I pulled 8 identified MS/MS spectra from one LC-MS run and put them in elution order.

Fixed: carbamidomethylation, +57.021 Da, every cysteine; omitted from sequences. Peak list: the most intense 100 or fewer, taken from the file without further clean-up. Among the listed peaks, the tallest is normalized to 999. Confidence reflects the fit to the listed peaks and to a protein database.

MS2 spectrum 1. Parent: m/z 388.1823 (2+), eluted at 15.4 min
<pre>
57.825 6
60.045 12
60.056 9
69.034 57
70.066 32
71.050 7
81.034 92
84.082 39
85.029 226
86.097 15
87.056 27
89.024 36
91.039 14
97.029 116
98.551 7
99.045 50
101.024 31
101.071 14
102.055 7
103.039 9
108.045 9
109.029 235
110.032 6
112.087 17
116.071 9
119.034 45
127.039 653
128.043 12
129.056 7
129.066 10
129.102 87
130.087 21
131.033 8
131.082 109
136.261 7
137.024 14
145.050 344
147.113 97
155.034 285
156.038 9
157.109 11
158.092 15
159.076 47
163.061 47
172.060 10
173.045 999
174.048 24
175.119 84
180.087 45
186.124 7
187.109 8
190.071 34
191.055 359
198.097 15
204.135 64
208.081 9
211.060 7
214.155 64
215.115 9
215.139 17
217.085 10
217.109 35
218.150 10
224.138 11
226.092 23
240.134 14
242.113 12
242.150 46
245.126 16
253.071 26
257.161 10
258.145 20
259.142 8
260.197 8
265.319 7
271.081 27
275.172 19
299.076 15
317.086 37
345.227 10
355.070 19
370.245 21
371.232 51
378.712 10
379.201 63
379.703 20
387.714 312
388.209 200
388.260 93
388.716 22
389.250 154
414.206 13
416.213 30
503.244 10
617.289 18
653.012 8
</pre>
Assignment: SANSPDGK [90%]
PTMs: none
From protein: Elongation factor 2 (Eef2, P58252)
Measured neutral mass: 774.350 Da
Fragment assignments: 147.113 y1, 204.135 y2, 416.213 y4, 503.244 y5, 617.289 y6, 159.076 b2, 129.102 y1-H2O, 130.087 y1-NH3, 186.124 y2-H2O, 187.109 y2-NH3, 60.045 a1, 131.082 a2, 245.126 a3, 70.066 immonium P, 84.082 immonium K-NH3, 87.056 immonium N

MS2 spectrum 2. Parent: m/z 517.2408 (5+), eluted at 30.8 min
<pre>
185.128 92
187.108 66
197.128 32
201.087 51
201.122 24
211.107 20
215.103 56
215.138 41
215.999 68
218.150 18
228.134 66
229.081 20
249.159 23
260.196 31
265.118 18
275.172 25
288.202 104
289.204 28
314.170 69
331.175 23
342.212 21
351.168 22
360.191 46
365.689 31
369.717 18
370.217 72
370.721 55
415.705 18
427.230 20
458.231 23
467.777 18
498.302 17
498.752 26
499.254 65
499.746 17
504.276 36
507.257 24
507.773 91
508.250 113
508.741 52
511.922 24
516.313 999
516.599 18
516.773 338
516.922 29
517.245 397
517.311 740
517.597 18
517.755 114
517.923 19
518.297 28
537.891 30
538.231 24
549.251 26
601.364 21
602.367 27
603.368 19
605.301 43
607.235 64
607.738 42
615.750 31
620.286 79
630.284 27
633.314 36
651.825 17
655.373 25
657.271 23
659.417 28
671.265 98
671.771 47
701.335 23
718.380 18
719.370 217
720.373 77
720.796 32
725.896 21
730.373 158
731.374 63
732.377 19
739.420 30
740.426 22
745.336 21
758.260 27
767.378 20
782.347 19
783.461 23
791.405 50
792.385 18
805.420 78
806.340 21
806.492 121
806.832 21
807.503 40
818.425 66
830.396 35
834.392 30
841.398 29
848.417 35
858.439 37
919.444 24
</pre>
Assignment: DNHHQGSHGDGAQVNGIQPEEISR [90%]
PTMs: none
From protein: General vesicular transport factor p115 (Uso1, Q9Z1Z0)
Measured neutral mass: 2581.168 Da
Fragment assignments: 504.276 y4, 633.314 y5, 730.373 y6, 365.689 y6^2+, 858.439 y7, 607.235 b12^2+, 671.265 b13^2+, 720.796 b14^2+, 806.340 b16^2+, 537.891 b16^3+, 841.398 y7-NH3, 538.231 b16^3+ isotope, 607.738 b12^2+ isotope, 671.771 b13^2+ isotope, 731.374 y6 isotope, 732.377 y6 2nd isotope

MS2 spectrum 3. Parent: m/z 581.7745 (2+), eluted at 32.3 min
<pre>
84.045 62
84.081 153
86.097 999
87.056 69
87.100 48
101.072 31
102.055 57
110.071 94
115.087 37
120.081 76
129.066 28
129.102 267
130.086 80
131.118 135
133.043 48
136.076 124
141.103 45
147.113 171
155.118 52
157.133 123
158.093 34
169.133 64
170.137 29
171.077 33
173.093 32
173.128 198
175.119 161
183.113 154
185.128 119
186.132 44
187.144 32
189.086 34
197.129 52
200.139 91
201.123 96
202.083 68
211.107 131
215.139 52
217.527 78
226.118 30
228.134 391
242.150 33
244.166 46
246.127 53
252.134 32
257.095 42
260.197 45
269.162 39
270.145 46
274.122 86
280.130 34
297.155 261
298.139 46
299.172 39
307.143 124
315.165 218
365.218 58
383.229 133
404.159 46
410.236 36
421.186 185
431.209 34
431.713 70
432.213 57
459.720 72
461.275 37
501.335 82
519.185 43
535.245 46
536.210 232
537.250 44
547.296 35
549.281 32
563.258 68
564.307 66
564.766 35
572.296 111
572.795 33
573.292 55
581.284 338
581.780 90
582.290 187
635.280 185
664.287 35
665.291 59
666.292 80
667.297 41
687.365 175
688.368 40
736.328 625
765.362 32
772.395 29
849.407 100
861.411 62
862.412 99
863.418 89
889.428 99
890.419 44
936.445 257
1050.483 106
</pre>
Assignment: LCSDPEGGLSK [98%]
PTMs: only the fixed ones
From protein: Zinc finger ZZ-type and EF-hand domain-containing protein 1 (Zzef1, Q5SSH7)
Measured neutral mass: 1161.534 Da
Fragment assignments: 147.113 y1, 461.275 y5, 687.365 y7, 889.428 y9, 274.122 b2, 129.102 y1-H2O, 130.086 y1-NH3, 573.292 y6-NH3, 246.127 a2, 228.134 internal GGL, 315.165 internal GGLS, 84.045 immonium E-H2O, 84.081 immonium K-NH3, 86.097 immonium L/I, 102.055 immonium E, 133.043 immonium C(cam), 87.100 immonium L/I isotope, 688.368 y7 isotope

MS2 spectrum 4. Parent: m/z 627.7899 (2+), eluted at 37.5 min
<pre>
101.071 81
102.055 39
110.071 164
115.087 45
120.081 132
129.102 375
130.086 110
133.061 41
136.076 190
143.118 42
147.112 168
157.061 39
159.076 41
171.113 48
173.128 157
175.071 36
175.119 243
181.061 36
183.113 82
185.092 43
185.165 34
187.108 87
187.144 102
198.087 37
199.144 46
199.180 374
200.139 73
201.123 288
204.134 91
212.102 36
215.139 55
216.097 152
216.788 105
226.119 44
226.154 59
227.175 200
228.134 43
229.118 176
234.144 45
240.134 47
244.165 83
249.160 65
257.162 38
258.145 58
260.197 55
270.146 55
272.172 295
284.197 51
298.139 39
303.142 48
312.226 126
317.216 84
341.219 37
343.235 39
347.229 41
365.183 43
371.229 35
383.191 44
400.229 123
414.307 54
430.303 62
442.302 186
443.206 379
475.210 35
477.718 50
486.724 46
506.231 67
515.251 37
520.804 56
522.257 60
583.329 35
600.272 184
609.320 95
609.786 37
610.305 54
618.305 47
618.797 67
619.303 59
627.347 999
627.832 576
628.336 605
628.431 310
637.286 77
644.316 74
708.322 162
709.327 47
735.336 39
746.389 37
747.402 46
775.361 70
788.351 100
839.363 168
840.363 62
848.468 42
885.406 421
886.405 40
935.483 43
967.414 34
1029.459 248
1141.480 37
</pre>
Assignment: LSSQMADDM(+15.99)LK [99%]
PTMs: oxidation on M9
From protein: 2-amino-3-ketobutyrate coenzyme A ligase, mitochondrial (Gcat, O88986)
Measured neutral mass: 1253.565 Da
Fragment assignments: 147.112 y1, 260.197 y2, 522.257 y4, 637.286 y5, 708.322 y6, 839.363 y7, 967.414 y8, 1141.480 y10, 201.123 b2, 129.102 y1-H2O, 130.086 y1-NH3, 343.235 y3-CH4SO, 775.361 y7-CH4SO, 475.210 y8-H2O^2+, 183.113 b2-H2O, 270.146 b3-H2O, 173.128 a2, 101.071 immonium Q, 709.327 y6 isotope, 840.363 y7 isotope

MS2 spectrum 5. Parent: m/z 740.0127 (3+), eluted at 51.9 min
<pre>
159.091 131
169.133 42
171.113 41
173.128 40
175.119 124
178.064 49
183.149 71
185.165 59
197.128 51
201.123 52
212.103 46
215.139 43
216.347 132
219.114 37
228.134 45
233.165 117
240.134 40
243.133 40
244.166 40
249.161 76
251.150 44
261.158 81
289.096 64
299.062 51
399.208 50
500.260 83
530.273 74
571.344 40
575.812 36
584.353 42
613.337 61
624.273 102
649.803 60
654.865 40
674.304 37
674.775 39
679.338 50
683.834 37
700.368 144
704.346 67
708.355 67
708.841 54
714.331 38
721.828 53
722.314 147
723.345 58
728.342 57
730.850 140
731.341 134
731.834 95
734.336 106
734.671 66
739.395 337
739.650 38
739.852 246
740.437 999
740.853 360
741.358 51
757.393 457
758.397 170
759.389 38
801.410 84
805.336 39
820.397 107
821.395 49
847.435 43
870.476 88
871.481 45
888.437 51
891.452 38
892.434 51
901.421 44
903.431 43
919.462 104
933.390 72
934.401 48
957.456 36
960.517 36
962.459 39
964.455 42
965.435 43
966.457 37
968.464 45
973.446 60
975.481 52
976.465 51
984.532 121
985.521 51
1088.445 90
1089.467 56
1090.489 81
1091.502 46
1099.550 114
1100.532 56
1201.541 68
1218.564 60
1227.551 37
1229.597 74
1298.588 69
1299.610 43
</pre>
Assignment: CQKICDQWDNLGSLTHSR [99%]
PTMs: only the fixed ones
From protein: Alpha-actinin-4 (Actn4, P57780)
Measured neutral mass: 2217.016 Da
Fragment assignments: 175.119 y1, 399.208 y3, 500.260 y4, 613.337 y5, 700.368 y6, 757.393 y7, 870.476 y8, 984.532 y9, 1099.550 y10, 901.421 y15^2+, 289.096 b2, 530.273 b4, 805.336 b6, 933.390 b7, 674.775 b10^2+, 722.314 b11-H2O^2+, 734.336 prec-NH3^3+, 159.091 immonium W, 734.671 prec-NH3^3+ isotope, 758.397 y7 isotope, 871.481 y8 isotope, 934.401 b7 isotope

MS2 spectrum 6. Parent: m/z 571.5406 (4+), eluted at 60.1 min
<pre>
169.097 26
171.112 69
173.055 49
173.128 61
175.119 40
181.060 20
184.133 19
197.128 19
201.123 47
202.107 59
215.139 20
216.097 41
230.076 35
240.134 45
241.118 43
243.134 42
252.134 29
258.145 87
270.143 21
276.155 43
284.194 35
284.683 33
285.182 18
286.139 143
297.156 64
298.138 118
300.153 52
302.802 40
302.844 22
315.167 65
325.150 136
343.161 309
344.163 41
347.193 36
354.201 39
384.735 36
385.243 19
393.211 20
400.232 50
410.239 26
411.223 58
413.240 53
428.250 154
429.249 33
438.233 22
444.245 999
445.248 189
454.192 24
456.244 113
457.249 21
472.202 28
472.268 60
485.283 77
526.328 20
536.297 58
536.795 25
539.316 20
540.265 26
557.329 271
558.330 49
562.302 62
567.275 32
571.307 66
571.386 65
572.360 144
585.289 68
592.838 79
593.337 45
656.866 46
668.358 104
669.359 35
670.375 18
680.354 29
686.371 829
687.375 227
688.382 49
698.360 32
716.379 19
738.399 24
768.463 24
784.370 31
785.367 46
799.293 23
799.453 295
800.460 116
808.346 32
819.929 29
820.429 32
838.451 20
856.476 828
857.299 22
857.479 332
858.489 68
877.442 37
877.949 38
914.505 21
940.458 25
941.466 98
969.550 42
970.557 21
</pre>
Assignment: SQADKDYYQLQAVLEAERR [90%]
PTMs: none
From protein: Rho-associated protein kinase 1 (Rock1, P70335)
Measured neutral mass: 2282.133 Da
Fragment assignments: 175.119 y1, 472.268 y8^2+, 536.297 y9^2+, 592.838 y10^2+, 656.866 y11^2+, 738.399 y12^2+, 819.929 y13^2+, 877.442 y14^2+, 216.097 b2, 808.346 b7, 567.275 prec-NH3^4+, 536.795 y9^2+ isotope, 593.337 y10^2+ isotope, 820.429 y13^2+ isotope, 877.949 y14^2+ isotope

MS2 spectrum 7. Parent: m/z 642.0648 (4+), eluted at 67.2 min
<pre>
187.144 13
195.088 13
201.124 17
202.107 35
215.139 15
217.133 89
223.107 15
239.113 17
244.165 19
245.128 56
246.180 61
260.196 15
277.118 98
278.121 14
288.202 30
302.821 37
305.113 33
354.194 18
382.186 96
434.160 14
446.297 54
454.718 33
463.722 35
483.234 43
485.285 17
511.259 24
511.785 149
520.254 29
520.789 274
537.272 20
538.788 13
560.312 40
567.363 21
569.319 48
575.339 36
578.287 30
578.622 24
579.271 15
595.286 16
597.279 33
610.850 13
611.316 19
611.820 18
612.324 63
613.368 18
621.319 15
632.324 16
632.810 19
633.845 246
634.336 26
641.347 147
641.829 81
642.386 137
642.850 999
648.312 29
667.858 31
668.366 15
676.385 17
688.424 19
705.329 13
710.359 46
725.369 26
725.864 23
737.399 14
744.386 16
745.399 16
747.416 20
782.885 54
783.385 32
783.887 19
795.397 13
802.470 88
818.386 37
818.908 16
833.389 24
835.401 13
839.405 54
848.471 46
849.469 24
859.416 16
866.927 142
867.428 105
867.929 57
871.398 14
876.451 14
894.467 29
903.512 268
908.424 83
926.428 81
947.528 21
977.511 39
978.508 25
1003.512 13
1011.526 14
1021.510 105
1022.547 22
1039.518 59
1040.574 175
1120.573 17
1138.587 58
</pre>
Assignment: GHPDLQGQPADDIFESIGDRELR [90%]
PTMs: none
From protein: Protein ERGIC-53 (Lman1, Q9D0F3)
Measured neutral mass: 2564.230 Da
Fragment assignments: 288.202 y2, 745.399 y6, 611.316 y10^2+, 667.858 y11^2+, 725.369 y12^2+, 782.885 y13^2+, 866.927 y15^2+, 578.287 y15^3+, 195.088 b2, 520.254 b5, 648.312 b6, 705.329 b7, 833.389 b8, 578.622 y15^3+ isotope, 611.820 y10^2+ isotope, 668.366 y11^2+ isotope, 725.864 y12^2+ isotope, 783.385 y13^2+ isotope, 783.887 y13^2+ 2nd isotope, 867.428 y15^2+ isotope, 867.929 y15^2+ 2nd isotope

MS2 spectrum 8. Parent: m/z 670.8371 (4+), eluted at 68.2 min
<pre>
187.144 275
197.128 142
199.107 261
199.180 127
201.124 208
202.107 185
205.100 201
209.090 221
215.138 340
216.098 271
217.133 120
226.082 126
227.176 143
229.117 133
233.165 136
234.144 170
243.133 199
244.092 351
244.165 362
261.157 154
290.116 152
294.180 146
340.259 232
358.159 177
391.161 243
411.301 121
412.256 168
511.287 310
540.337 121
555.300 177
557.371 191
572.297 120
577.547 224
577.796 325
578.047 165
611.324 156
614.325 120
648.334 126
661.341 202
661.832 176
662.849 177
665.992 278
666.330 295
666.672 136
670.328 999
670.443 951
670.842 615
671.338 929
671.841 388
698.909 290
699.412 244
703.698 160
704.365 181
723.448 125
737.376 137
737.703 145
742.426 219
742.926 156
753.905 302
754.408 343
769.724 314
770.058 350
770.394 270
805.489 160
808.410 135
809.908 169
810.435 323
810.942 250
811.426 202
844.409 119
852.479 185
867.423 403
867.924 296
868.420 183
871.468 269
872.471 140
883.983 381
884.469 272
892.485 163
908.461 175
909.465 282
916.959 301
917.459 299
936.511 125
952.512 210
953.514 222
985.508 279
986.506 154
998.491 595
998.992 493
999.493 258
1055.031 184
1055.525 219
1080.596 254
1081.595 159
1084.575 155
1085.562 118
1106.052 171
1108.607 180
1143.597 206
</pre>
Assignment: EPFPTIYVDSQKENERWDVISK [90%]
PTMs: none
From protein: Asparagine--tRNA ligase, cytoplasmic (Nars1, Q8BP47)
Measured neutral mass: 2679.319 Da
Fragment assignments: 234.144 y2, 809.908 y13^2+, 867.423 y14^2+, 916.959 y15^2+, 998.491 y16^2+, 665.992 y16^3+, 1055.031 y17^2+, 703.698 y17^3+, 737.376 y18^3+, 769.724 y19^3+, 577.547 y19^4+, 215.138 y4-NH3^2+, 209.090 b2-H2O, 199.107 a2, 577.796 y19^4+ isotope, 578.047 y19^4+ 2nd isotope, 666.330 y16^3+ isotope, 770.058 y19^3+ isotope, 770.394 y19^3+ 2nd isotope, 867.924 y14^2+ isotope, 868.420 y14^2+ 2nd isotope, 917.459 y15^2+ isotope, 998.992 y16^2+ isotope, 999.493 y16^2+ 2nd isotope, 1055.525 y17^2+ isotope

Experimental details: The sample is from Mus musculus. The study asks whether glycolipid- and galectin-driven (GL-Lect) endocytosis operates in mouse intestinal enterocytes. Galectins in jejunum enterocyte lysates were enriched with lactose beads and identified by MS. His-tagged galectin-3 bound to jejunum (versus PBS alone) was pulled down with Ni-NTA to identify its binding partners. Experimental condition: strain: C57BL/6; material: jejunum enterocytes. Digestion: trypsin. Fragmentation | HCD.